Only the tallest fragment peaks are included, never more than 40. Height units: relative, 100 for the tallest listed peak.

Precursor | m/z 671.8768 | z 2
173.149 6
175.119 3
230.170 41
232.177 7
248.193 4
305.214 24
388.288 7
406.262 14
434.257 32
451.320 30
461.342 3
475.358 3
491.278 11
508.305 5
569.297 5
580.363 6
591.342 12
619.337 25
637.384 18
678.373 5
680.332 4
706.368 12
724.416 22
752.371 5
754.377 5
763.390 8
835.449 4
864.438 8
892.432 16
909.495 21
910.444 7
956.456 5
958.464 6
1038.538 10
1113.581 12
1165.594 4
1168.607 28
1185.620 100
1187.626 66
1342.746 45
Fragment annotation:
451.320: y1
580.363: y2
637.384: y3
724.416: y4
909.495: y6
434.257: b1
491.278: b2
619.337: b3
706.368: b4
763.390: b5
892.432: b6
835.449: y5-NH3
406.262: a1
591.342: a3
678.373: a4
864.438: a6
1342.746: precursor
305.214: tag ion
Potential peptides:
1) [TMTpro]-EGQSGEK[TMTpro] (prob. 99%)
PTMs: a TMTpro tag on the N-terminus and a TMTpro tag on K7; Elemental formula: C44[13C]14H97N11[15N]4O20; Precursor mass error: +0.4 ppm; Explained intensity: 48%; Bond coverage: 6 of 6; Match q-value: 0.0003; Observed mass: 1341.739 Da

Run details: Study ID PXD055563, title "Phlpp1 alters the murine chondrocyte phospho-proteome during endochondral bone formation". The sample derives from Mus musculus. Sample details: material: chondrocytes; extract: total protein (unenriched); fraction: 05. Digestion enzyme: trypsin. Run on Orbitrap Fusion Lumos.